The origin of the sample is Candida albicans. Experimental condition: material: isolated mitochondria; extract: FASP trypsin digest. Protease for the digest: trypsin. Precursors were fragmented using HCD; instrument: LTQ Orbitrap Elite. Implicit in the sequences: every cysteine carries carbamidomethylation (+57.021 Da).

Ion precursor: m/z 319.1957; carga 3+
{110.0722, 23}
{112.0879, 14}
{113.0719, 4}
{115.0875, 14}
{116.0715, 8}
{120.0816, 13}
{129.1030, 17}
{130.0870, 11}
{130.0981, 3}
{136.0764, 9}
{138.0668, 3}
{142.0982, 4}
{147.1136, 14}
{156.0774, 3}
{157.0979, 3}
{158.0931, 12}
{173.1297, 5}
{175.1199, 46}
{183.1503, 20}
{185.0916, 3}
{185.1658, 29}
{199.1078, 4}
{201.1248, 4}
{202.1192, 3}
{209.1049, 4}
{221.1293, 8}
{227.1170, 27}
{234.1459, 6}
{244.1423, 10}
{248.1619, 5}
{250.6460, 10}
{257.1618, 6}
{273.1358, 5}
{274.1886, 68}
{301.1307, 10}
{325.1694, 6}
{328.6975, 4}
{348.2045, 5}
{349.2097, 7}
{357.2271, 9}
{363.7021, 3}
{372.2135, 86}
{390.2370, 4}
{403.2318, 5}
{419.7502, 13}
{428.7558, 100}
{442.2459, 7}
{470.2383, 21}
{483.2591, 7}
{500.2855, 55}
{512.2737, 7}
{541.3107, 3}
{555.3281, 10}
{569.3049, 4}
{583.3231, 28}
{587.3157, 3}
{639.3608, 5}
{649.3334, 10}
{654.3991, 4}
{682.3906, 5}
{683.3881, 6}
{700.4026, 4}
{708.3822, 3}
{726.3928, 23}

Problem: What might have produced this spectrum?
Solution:
1. VLSRPEVR 99%

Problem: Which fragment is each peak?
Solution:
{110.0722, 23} n/a
{112.0879, 14} immonium R-NH3
{113.0719, 4} n/a
{115.0875, 14} n/a
{116.0715, 8} n/a
{120.0816, 13} n/a
{129.1030, 17} n/a
{130.0870, 11} n/a
{130.0981, 3} n/a
{136.0764, 9} n/a
{138.0668, 3} n/a
{142.0982, 4} n/a
{147.1136, 14} n/a
{156.0774, 3} n/a
{157.0979, 3} n/a
{158.0931, 12} y(1)-NH3
{173.1297, 5} internal LS-CO
{175.1199, 46} y(1)
{183.1503, 20} n/a
{185.0916, 3} n/a
{185.1658, 29} a(2)
{199.1078, 4} n/a
{201.1248, 4} internal LS
{202.1192, 3} y(3)^2
{209.1049, 4} n/a
{221.1293, 8} n/a
{227.1170, 27} n/a
{234.1459, 6} n/a
{244.1423, 10} internal SR
{248.1619, 5} n/a
{250.6460, 10} y(4)^2
{257.1618, 6} y(2)-NH3
{273.1358, 5} n/a
{274.1886, 68} y(2)
{301.1307, 10} n/a
{325.1694, 6} n/a
{328.6975, 4} y(5)^2
{348.2045, 5} n/a
{349.2097, 7} n/a
{357.2271, 9} internal LSR
{363.7021, 3} y(6)-NH3^2
{372.2135, 86} y(6)^2
{390.2370, 4} n/a
{403.2318, 5} y(3)
{419.7502, 13} y(7)-H2O^2
{428.7558, 100} y(7)^2
{442.2459, 7} n/a
{470.2383, 21} internal SRPE
{483.2591, 7} y(4)-NH3
{500.2855, 55} y(4)
{512.2737, 7} n/a
{541.3107, 3} n/a
{555.3281, 10} n/a
{569.3049, 4} n/a
{583.3231, 28} n/a
{587.3157, 3} n/a
{639.3608, 5} y(5)-NH3
{649.3334, 10} n/a
{654.3991, 4} a(6)
{682.3906, 5} b(6)
{683.3881, 6} n/a
{700.4026, 4} n/a
{708.3822, 3} n/a
{726.3928, 23} y(6)-NH3